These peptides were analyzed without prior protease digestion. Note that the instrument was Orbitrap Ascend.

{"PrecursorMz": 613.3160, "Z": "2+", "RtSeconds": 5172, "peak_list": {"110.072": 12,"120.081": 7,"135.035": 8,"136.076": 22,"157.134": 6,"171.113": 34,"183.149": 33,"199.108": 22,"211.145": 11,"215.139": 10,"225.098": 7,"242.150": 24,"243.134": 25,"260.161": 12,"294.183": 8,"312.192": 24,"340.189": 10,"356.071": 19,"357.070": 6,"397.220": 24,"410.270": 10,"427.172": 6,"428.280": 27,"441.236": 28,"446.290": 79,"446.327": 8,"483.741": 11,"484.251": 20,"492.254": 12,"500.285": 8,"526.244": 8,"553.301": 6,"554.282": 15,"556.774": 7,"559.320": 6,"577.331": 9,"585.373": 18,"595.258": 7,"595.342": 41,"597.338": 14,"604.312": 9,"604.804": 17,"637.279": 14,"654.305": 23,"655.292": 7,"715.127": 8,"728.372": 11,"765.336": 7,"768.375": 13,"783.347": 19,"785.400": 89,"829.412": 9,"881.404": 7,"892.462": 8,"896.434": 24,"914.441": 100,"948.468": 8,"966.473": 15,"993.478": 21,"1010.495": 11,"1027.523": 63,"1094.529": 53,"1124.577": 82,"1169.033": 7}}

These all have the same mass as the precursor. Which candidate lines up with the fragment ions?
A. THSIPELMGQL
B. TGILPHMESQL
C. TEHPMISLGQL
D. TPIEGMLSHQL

TPIEGMLSHQL, choice D. Matched b and y ion counts: 5 for A, 5 for B, 5 for C and 16 for D.

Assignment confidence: 0.99
Peak identities: 110.072 -> imm. H; 171.113 -> a2; 183.149 -> int(PI-CO); 199.108 -> b2; 211.145 -> int(PI); 225.098 -> int(SH); 242.150 -> y2-H2O; 243.134 -> y2-NH3; 260.161 -> y2; 294.183 -> b3-H2O; 312.192 -> b3; 340.189 -> int(PIE); 397.220 -> y3; 441.236 -> b4; 483.741 -> b9²⁺; 484.251 -> y4; 554.282 -> y10-NH3²⁺; 597.338 -> y5; 604.312 -> p-H2O²⁺; 604.804 -> p-NH3²⁺; 728.372 -> y6; 768.375 -> y7-NH3; 785.400 -> y7; 829.412 -> b8; 896.434 -> y8-H2O; 914.441 -> y8; 948.468 -> b9-H2O; 966.473 -> b9; 1010.495 -> y9-NH3; 1027.523 -> y9; 1094.529 -> b10; 1124.577 -> y10